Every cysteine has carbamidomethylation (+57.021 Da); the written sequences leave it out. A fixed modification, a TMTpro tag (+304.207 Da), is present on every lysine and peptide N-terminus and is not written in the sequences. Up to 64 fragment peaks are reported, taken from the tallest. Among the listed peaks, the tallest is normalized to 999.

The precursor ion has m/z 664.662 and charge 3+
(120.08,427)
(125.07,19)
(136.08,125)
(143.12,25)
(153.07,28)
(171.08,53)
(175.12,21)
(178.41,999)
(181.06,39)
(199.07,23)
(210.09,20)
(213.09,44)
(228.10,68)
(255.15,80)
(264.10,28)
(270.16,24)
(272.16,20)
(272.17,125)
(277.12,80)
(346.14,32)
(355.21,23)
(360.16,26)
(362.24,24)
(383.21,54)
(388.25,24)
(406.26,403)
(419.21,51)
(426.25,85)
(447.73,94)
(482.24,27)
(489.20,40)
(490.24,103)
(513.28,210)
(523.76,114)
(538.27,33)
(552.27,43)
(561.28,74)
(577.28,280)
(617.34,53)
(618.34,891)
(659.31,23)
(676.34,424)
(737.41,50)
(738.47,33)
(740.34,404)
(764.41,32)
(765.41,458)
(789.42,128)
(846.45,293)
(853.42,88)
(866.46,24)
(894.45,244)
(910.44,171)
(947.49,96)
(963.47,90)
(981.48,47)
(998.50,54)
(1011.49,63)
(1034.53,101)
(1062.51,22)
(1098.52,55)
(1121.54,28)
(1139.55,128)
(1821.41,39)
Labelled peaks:
* 618.34 = b3
* 765.41 = b4
* 120.08 = imm(F)
* 676.34 = y6-CH4SO
* 740.34 = y6
* 406.26 = b1
* 846.45 = y8-CH4SO
* 577.28 = y5
* 894.45 = b5
* 513.28 = y5-CH4SO
* 910.44 = y8
* 789.42 = y7-CH4SO
* 1139.55 = b8
* 136.08 = imm(Y)
* 272.17 = y2
* 490.24 = y4
* 1034.53 = y10-CH4SO
* 947.49 = y9-CH4SO
* 963.47 = b6-H2O
* 853.42 = y7
* 426.25 = y4-CH4SO
* 277.12 = internal FE
* 255.15 = y2-NH3
* 1011.49 = y9
* 1098.52 = y10
* 419.21 = y3
* 737.41 = a4
* 981.48 = b6
* 213.09 = internal PD
* 489.20 = internal PDFE
* 1121.54 = b8-H2O
* 360.16 = internal PDF
* 866.46 = a5
* 355.21 = y3-CH4SO
* 175.12 = y1
* 272.16 = internal TGL
Candidate: TPDFESTGLYSAM[Oxidation]PR, 0.99
Formula: C81[13C]7H135N19[15N]2O29S | Calculated mass: 1990.9631 Da | Source protein: Glycine amidinotransferase, mitochondrial (GATM, P50440) | Residues: 155-169 | Protein's organism: Homo sapiens | Order not shown by the fragments: P2-D3

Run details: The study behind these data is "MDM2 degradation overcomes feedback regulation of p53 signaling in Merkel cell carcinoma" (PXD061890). The sample comes from Homo sapiens. The protein sample was treated with trypsin for digestion. Tandem mass spectra were obtained on Orbitrap Fusion Lumos by means of HCD fragmentation.